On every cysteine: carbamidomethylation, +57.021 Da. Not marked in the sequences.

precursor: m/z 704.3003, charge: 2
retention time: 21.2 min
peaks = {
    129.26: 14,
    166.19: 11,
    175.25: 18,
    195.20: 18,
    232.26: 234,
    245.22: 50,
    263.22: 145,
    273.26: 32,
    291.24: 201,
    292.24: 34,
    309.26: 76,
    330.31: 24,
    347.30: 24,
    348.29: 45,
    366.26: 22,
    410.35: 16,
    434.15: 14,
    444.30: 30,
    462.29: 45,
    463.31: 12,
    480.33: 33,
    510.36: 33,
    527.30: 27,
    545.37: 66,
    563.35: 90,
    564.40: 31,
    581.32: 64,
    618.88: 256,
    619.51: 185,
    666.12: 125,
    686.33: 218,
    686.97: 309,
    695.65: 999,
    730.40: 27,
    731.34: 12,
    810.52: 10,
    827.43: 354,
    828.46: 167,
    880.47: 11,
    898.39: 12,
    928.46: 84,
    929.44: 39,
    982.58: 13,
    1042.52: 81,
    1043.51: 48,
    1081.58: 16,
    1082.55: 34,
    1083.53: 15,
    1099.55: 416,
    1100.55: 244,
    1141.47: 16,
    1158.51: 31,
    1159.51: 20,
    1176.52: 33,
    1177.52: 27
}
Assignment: [Acetyl]-EHGNTPGYYDGR [0.85]
Molecular formula: C60H82N18O22
Monoisotopic mass: 1406.5851 Da
Mass error: +0.7 ppm
Intensity explained: 72%
Bonds covered: 10 of 11
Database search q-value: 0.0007
Neutral mass: 1406.586 Da
Annotation: 175.25 = y1, 232.26 = y2, 347.30 = y3, 510.36 = y4, 730.40 = y6, 827.43 = y7, 928.46 = y8, 1042.52 = y9, 1099.55 = y10, 618.88 = y11 2+, 309.26 = b2, 366.26 = b3, 480.33 = b4, 581.32 = b5, 898.39 = b8, 1176.52 = b10, 330.31 = y3-NH3, 1081.58 = y10-H2O, 1082.55 = y10-NH3, 291.24 = b2-H2O, 348.29 = b3-H2O, 462.29 = b4-H2O, 563.35 = b5-H2O, 1158.51 = b10-H2O, 695.65 = precursor-H2O 2+, 731.34 = y6 isotope, 828.46 = y7 isotope, 929.44 = y8 isotope, 1083.53 = y10-NH3 isotope, 1100.55 = y10 isotope, 1177.52 = b10 isotope

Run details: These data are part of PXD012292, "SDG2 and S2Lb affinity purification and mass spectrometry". The analysed material came from Arabidopsis thaliana. Conditions of this sample: material: seedlings; time: 10 days old. Digested with trypsin. Measurements were performed with Orbitrap Fusion as the instrument. Expect fragment mass errors of up to 0.5 m/z.